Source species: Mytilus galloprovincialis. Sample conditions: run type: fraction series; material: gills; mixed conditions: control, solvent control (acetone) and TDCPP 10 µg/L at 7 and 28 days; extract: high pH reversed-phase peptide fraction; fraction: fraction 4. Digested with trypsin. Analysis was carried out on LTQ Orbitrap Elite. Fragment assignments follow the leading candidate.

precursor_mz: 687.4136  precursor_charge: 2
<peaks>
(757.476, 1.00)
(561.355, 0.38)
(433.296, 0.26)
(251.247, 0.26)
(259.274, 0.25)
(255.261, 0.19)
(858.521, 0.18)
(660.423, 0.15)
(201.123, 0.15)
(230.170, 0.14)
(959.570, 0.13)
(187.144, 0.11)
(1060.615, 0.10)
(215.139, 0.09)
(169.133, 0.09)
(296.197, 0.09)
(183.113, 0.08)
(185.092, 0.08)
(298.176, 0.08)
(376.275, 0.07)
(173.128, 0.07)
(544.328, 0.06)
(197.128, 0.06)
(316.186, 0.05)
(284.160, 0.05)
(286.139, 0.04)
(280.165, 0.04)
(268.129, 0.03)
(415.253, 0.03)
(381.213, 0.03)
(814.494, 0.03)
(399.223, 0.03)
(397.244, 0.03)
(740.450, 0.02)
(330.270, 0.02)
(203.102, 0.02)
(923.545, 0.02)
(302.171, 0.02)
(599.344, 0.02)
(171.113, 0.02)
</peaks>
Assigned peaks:
mz,ion
757.476,y5
561.355,y3
433.296,y2
858.521,y6
660.423,y4
201.123,b2
230.170,intact tag
959.570,y7
187.144,int TI-CO
1060.615,y8
215.139,int TI
169.133,int PV-CO
296.197,b3-H2O
183.113,b2-H2O
185.092,int TT-H2O
298.176,int TPV
376.275,y1
173.128,a2
544.328,y3-NH3
197.128,int PV
316.186,int TIT
280.165,int TPV-H2O
415.253,b4
399.223,int TTPV
397.244,b4-H2O
740.450,y5-NH3
203.102,int TT
599.344,b6-H2O
Candidate peptides: {"VTITTTPVQGK[TMT6plex]": "very high, 99%"}
Modified residues: a TMT 6/10/11-plex tag on K11; Molecular formula: C58[13C]4H109N14[15N]O19; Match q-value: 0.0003; Protein match: Hemicentin (MGAL_10B052986, A0A8B6GHQ6); Position in protein: 3590-3600; Order taken from the database: V1-T2